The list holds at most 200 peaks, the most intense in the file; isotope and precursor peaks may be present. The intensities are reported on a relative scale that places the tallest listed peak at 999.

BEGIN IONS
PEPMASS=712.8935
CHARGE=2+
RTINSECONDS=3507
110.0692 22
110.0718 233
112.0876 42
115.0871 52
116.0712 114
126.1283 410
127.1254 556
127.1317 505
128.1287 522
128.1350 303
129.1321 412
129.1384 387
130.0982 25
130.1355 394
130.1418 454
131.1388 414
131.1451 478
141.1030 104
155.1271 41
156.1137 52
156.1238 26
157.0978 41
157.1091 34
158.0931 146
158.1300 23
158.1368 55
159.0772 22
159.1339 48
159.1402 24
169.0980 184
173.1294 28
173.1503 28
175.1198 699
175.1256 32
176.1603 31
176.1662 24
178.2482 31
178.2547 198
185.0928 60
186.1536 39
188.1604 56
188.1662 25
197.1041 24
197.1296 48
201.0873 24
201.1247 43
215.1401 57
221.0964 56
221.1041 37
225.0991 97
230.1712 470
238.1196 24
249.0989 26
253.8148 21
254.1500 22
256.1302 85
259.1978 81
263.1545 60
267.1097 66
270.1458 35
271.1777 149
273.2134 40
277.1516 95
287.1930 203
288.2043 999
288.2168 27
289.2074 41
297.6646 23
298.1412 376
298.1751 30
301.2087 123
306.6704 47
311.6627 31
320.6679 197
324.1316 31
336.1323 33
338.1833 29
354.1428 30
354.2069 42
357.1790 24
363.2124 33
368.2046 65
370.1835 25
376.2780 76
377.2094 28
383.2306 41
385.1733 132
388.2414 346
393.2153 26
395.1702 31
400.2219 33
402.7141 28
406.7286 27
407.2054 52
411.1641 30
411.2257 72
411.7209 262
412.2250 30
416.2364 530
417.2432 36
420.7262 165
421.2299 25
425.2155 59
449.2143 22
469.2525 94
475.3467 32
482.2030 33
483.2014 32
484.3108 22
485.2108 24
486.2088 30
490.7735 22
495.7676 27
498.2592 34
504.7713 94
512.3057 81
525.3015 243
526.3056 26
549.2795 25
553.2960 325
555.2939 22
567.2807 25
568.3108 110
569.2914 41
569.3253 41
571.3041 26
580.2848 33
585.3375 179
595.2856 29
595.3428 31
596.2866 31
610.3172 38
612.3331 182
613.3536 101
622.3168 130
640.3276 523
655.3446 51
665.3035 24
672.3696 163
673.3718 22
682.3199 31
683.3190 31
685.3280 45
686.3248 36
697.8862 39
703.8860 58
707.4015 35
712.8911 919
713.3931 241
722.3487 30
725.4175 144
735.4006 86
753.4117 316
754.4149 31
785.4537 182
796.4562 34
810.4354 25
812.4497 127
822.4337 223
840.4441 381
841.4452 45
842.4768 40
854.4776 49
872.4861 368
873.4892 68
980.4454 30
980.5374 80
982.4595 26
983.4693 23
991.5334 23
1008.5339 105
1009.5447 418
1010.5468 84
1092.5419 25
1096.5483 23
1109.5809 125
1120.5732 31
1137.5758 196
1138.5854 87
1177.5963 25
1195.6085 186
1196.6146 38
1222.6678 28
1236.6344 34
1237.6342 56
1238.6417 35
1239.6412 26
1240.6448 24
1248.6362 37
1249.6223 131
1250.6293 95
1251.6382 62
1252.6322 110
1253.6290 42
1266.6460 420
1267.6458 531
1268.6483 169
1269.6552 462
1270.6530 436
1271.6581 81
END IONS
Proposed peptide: (tmt)-GEHSLSPAEIR
Probability correct: 0.99
PTMs: a TMT 6/10/11-plex tag on the N-terminus; Elemental formula: C58[13C]4H102N17[15N]O20; Explained intensity: 73%; Cleavages seen: 10 of 10; Protein: Uncharacterized protein (Dhaf_3710, B8FRG6); Protein positions: 82-92; Organism: Desulfitobacterium hafniense; Precursor neutral mass: 1423.772 Da; Residues the ladder does not order: none
Peak annotations:
| m/z | ion |
|---|---|
| 288.2043 | y2 |
| 712.8911 | precursor++ |
| 175.1198 | y1 |
| 127.1254 | reporter ion |
| 416.2364 | b2 |
| 640.3276 | b4 |
| 128.1287 | reporter ion |
| 127.1317 | reporter ion |
| 131.1451 | reporter ion |
| 230.1712 | whole tag |
| 130.1418 | reporter ion |
| 1009.5447 | y9 |
| 131.1388 | reporter ion |
| 129.1321 | reporter ion |
| 126.1283 | reporter ion |
| 130.1355 | reporter ion |
| 129.1384 | reporter ion |
| 840.4441 | b6 |
| 298.1412 | int PAE |
| 872.4861 | y8 |
| 388.2414 | a2 |
| 553.2960 | b3 |
| 753.4117 | b5 |
| 128.1350 | reporter ion |
| 411.7209 | b6-H2O++ |
| 525.3015 | a3 |
| 713.3931 | precursor++ iso1 |
| 110.0718 | Imm-H |
| 822.4337 | b6-H2O |
| 287.1930 | b1 |
| 1137.5758 | b9 |
| 169.0980 | int PA |
| 612.3331 | a4 |
| 785.4537 | y7 |
| 585.3375 | y5 |
| 420.7262 | b6++ |
| 672.3696 | y6 |
| 271.1777 | y2-NH3 |
| 158.0931 | y1-NH3 |
| 725.4175 | a5 |
| 385.1733 | int SPAE |
| 622.3168 | b4-H2O |
| 812.4497 | a6 |
| 1109.5809 | a9 |
| 568.3108 | y5-NH3 |
| 1008.5339 | b8 |
| 141.1030 | int PA-CO |
| 225.0991 | int HS |
| 469.2525 | b7++ |
| 504.7713 | b8++ |
| 1138.5854 | b9 iso1 |
| 735.4006 | b5-H2O |
| 256.1302 | int SPA |
| 1010.5468 | y9 iso1 |
| 259.1978 | a1 |
| 980.5374 | a8 |
| 411.2257 | int PAEI |
| 873.4892 | y8 iso1 |
| 267.1097 | int EH |
| 368.2046 | b5-H2O++ |
| 185.0928 | int SP |
| 425.2155 | int HSLS |
| 703.8860 | precursor-H2O++ |
| 655.3446 | y6-NH3 |
| 854.4776 | y8-H2O |
| 841.4452 | b6 iso1 |
| 201.1247 | int SL |
| 112.0876 | Imm-R-NH3 |
| 289.2074 | y2 iso1 |
| 569.2914 | b9++ |
| 157.0978 | int SP-CO |
| 417.2432 | b2 iso1 |
| 157.1091 | y1-H2O |
| 400.2219 | y3-NH3 |
| 336.1323 | int EHS-H2O |
| 1120.5732 | y10-H2O |
| 754.4149 | b5 iso1 |
| 298.1751 | int LSP |
| 354.1428 | int EHS |
| 412.2250 | b6-H2O++ iso1 |
| 338.1833 | int HSL |
| 377.2094 | b5++ |
| 173.1294 | int SL-CO |
| 495.7676 | b8-H2O++ |
| 249.0989 | int EH-H2O |
| 526.3056 | a3 iso1 |
| 421.2299 | b6++ iso1 |
| 201.0873 | int AE |
| 238.1196 | int SPA-H2O |
| 197.1041 | int HS-CO |
| 991.5334 | y9-H2O |
| 673.3718 | y6 iso1 |

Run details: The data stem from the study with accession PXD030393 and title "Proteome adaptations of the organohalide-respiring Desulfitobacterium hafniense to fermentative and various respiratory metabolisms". Species sampled: Desulfitobacterium hafniense DCB-2. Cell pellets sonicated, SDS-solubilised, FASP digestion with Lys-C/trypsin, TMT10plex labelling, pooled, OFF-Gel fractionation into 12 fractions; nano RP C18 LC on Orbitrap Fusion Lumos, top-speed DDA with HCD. The sample: strain: DCB-2; material: cells; extract: OFF-Gel peptide fraction; fraction: 05. For digestion, trypsin was used. The instrument was Orbitrap Fusion Lumos, and the fragmentation method was HCD.